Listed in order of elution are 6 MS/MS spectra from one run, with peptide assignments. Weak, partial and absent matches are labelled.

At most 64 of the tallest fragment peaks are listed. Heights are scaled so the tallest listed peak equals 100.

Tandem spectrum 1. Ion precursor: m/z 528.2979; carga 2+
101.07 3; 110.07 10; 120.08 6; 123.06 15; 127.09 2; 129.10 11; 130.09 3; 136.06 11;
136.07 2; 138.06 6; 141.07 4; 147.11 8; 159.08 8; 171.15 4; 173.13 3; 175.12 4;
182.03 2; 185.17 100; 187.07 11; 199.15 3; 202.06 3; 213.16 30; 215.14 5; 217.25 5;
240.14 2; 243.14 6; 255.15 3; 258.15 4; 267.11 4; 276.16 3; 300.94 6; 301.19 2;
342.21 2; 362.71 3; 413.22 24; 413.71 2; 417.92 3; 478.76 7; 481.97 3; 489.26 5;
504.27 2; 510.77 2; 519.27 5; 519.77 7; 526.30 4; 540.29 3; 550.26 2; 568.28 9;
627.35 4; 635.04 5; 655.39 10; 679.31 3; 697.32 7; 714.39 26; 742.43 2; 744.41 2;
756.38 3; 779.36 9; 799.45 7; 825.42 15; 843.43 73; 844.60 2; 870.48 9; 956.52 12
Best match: VIESTIHEK
How sure: very high, 99%
Lower-ranked matches: n/a
Backbone bonds with an ion: 8 of 8
Order taken from the database: none
Marked peaks:
  110.07 imm(H)
  129.10 y(1)-H2O+
  130.09 y(1)-NH3+
  147.11 y(1)+
  185.17 a(2)+
  213.16 b(2)+
  215.14 int TI
  243.14 int IE
  258.15 y(2)-H2O+
  267.11 int HE
  276.16 y(2)+
  342.21 b(3)+
  413.22 y(3)+
  478.76 y(8)++
  526.30 y(4)+
  627.35 y(5)+
  714.39 y(6)+
  825.42 y(7)-H2O+
  843.43 y(7)+
  956.52 y(8)+

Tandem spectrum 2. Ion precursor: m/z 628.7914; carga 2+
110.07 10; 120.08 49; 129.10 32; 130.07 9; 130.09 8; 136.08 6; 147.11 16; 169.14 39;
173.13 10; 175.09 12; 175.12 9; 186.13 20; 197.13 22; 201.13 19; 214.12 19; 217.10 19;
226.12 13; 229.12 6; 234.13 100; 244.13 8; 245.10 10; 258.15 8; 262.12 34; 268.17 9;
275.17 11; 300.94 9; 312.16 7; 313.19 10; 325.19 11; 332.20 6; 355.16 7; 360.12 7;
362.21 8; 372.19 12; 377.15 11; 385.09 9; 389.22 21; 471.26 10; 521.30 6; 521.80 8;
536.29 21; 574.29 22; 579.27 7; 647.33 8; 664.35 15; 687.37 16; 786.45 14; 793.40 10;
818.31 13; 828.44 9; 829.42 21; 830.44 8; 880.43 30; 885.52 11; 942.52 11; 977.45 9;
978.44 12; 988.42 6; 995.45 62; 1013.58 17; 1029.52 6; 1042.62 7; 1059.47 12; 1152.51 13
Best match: NFDSEQFNQK
How sure: very high, 99%
Lower-ranked matches: n/a
Backbone bonds with an ion: 8 of 9
Order taken from the database: N1-F2
Marked peaks:
  120.08 imm(F)
  129.10 y(1)-H2O+
  130.09 y(1)-NH3+
  147.11 y(1)+
  234.13 a(2)+
  245.10 b(2)-NH3+
  258.15 y(2)-NH3+
  262.12 b(2)+
  275.17 y(2)+
  360.12 b(3)-NH3+
  372.19 y(3)-NH3+
  377.15 b(3)+
  389.22 y(3)+
  536.29 y(4)+
  647.33 y(5)-NH3+
  664.35 y(5)+
  793.40 y(6)+
  880.43 y(7)+
  977.45 y(8)-H2O+
  995.45 y(8)+

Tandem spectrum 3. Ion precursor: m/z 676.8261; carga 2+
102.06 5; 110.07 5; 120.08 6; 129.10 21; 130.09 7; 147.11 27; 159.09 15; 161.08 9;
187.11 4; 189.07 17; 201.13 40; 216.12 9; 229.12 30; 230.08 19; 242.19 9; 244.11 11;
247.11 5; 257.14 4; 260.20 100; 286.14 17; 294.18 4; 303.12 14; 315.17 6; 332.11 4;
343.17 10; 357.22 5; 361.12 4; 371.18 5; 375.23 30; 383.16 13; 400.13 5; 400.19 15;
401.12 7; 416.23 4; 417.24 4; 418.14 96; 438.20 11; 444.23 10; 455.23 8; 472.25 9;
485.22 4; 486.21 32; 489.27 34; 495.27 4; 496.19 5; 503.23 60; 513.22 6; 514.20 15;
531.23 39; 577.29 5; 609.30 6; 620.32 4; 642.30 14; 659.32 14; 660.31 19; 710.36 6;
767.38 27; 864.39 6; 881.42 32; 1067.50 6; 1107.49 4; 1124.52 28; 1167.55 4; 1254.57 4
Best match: VEGWNGTNNSFK
How sure: very high, 99%
Lower-ranked matches: n/a
Backbone bonds with an ion: 8 of 11
Order taken from the database: V1-E2, G6-T7, N9-S10
Marked peaks:
  102.06 imm(E)
  120.08 imm(F)
  129.10 y(1)-H2O+
  130.09 y(1)-NH3+
  147.11 y(1)+
  159.09 imm(W)
  201.13 a(2)+
  229.12 b(2)+
  286.14 b(3)+
  294.18 y(2)+
  495.27 y(4)+
  609.30 y(5)+
  767.38 y(7)+
  864.39 y(8)-NH3+
  881.42 y(8)+
  1067.50 y(9)+
  1107.49 y(10)-NH3+
  1124.52 y(10)+

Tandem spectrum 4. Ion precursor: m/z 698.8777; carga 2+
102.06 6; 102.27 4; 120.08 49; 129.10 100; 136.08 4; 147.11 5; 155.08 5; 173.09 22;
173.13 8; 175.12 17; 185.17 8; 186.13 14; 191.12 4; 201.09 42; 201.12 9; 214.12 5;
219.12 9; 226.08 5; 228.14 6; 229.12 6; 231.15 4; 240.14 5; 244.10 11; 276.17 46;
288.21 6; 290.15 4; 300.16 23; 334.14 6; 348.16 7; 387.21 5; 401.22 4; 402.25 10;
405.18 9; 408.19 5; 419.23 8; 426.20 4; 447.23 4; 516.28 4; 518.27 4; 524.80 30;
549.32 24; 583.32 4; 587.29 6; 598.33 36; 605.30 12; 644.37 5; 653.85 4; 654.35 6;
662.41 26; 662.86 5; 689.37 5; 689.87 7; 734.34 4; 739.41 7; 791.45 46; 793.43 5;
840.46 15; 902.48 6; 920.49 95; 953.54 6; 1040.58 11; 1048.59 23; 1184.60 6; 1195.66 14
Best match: ENLSITGVTTSFK
How sure: high, 90%
Lower-ranked matches: n/a
Backbone bonds with an ion: 7 of 12
Order taken from the database: E1-N2, G7-V8, T9-F12
Marked peaks:
  102.06 a(1)+
  120.08 imm(F)
  129.10 y(1)-H2O+
  147.11 y(1)+
  226.08 b(2)-H2O+
  244.10 b(2)+
  276.17 y(2)-H2O+
  426.20 b(4)-H2O+
  583.32 y(5)+
  689.87 parent-H2O++
  739.41 y(7)+
  840.46 y(8)+
  953.54 y(9)+
  1040.58 y(10)+

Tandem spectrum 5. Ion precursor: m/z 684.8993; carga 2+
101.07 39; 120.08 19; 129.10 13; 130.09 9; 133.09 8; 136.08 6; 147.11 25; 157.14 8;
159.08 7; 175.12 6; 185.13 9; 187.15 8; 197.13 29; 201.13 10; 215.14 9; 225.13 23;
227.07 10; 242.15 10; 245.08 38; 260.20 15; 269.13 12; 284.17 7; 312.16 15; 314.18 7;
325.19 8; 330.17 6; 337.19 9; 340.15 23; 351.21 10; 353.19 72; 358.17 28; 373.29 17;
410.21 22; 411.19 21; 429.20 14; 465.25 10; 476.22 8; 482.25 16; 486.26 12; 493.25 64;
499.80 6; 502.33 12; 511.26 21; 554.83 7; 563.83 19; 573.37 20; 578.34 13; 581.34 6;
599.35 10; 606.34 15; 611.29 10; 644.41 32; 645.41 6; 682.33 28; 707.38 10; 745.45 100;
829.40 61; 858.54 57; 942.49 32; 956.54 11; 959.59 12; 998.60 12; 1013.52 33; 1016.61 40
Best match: (pyro)-QLQGTITAAELLK
How sure: very high, 99%
Lower-ranked matches: n/a
Backbone bonds with an ion: 11 of 12
Protein: Alpha-acetolactate decarboxylase (budA, A0AB35G0U2)
Order taken from the database: Q1-L2
Marked peaks:
  101.07 imm(Q)
  129.10 y(1)-H2O+
  130.09 y(1)-NH3+
  147.11 y(1)+
  159.08 int GT
  187.15 int TI-CO
  197.13 a(2)+
  215.14 int TI
  225.13 b(2)+
  242.15 int LQ
  260.20 y(2)+
  314.18 int AEL
  325.19 a(3)+
  353.19 b(3)+
  373.29 y(3)+
  410.21 b(4)+
  493.25 b(5)-H2O+
  499.80 y(10)-H2O++
  502.33 y(4)+
  511.26 b(5)+
  563.83 y(11)-H2O++
  573.37 y(5)+
  606.34 b(6)-H2O+
  644.41 y(6)+
  707.38 b(7)-H2O+
  745.45 y(7)+
  858.54 y(8)+
  959.59 y(9)+
  998.60 y(10)-H2O+
  1016.61 y(10)+
Probably mixed in: EDIALFAEMGFK (2+), giving b(2)+ 245.08, y(3)+ 351.21, b(3)+ 358.17, b(4)+ 429.20, y(4)+ 482.25, y(5)+ 611.29, y(6)+ 682.33, y(7)+ 829.40, y(8)+ 942.49, y(9)+ 1013.52

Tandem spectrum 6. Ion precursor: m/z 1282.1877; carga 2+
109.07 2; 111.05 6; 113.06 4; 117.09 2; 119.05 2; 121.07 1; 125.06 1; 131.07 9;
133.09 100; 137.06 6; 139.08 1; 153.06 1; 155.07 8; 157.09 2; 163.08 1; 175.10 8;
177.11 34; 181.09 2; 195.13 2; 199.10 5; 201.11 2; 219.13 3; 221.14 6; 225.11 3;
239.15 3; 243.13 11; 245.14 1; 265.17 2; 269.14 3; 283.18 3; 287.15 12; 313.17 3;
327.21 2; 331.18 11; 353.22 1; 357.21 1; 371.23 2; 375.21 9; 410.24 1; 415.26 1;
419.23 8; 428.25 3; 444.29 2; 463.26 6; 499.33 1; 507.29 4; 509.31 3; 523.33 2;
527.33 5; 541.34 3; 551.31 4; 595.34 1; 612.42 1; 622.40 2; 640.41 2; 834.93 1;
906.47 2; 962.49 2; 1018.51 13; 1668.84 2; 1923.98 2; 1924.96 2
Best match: VGSLVAIPGTPPDLLDPPTGDAFASR
How sure: low, 60%
Lower-ranked matches: n/a
Marked peaks:
  357.21 b(4)+
  499.33 a(6)+
  509.31 b(6)-H2O+
  527.33 b(6)+
  612.42 a(7)+
  622.40 b(7)-H2O+
  640.41 b(7)+
  834.93 y(16)++
  962.49 y(19)++
  1018.51 y(10)+
  1668.84 y(16)+
  1923.98 y(19)+

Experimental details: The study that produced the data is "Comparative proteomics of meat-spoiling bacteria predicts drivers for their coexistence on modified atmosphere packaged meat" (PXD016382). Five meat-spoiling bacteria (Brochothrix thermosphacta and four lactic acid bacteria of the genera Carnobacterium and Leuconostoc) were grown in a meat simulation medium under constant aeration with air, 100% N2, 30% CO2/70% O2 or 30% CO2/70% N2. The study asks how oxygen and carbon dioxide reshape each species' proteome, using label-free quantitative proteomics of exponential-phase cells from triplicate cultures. Conditions of this sample: material: bacterial cells; medium: meat simulation medium; time: exponential growth phase. Digestion enzyme: trypsin. Instrument: Q Exactive HF-X, HCD.